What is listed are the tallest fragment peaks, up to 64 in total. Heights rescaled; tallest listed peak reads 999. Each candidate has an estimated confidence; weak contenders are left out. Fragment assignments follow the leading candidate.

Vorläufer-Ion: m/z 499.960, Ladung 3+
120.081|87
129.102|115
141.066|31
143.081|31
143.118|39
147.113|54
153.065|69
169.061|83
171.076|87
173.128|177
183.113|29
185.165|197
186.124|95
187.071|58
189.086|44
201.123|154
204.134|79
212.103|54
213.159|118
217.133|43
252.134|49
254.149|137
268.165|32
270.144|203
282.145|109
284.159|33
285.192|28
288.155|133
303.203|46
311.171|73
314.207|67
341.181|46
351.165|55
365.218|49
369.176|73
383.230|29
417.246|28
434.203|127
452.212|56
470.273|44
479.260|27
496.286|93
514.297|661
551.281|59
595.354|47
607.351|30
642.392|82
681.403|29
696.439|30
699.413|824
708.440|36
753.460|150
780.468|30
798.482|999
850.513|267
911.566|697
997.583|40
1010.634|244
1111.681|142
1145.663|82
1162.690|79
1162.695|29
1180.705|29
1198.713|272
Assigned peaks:
129.10  y1-H2O
147.11  y1
169.06  b2-H2O
171.08  int(ST-H2O)
173.13  int(LS-CO)
183.11  int(LS-H2O)
185.17  int(VI-CO)
186.12  y2-H2O
187.07  b2
189.09  int(ST)
201.12  int(LS)
204.13  y2
212.10  int(PN)
213.16  int(VI)
270.14  int(STV-H2O)
282.15  b3-H2O
285.19  y3-H2O
288.16  int(STV)
303.20  y3
311.17  int(PNV)
314.21  int(TVI)
369.18  b4-H2O
417.25  y4
514.30  y5
642.39  y6
699.41  y7
798.48  y8
911.57  y9
1010.63  y10
1111.68  y11
1180.71  y12-H2O
1198.71  y12
Best hit: EGLSTVIVGKPNVGK, confident
Modifications: none
Formula: C66H116N18O21
Calculated mass: 1496.8562 Da
Intensity explained: 75%
Backbone bonds with an ion: 13 of 14
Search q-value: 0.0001
Source protein: tRNA modification GTPase MnmE (mnmE, Q931E1)
Precursor neutral mass: 1496.858 Da
Order not shown by the fragments: E1-G2
Looks chimeric with: FPGLISHVK/2 at m/z 499.30, with y4 470.27, y6 696.44, y7 753.46, y8 850.51

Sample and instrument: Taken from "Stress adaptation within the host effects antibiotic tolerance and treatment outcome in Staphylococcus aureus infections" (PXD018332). Taxon: Staphylococcus aureus. The study asks how host-mediated stress (acidic pH, neutrophils, murine abscesses) and antibiotic treatment promote antibiotic-tolerant persisters in Staphylococcus aureus. Proteomics of insoluble protein fractions was used to link protein aggregation with dormancy and regrowth. Experimental condition: extract: insoluble protein fraction, trypsin digest. Protease used: trypsin. These spectra were measured on Q Exactive.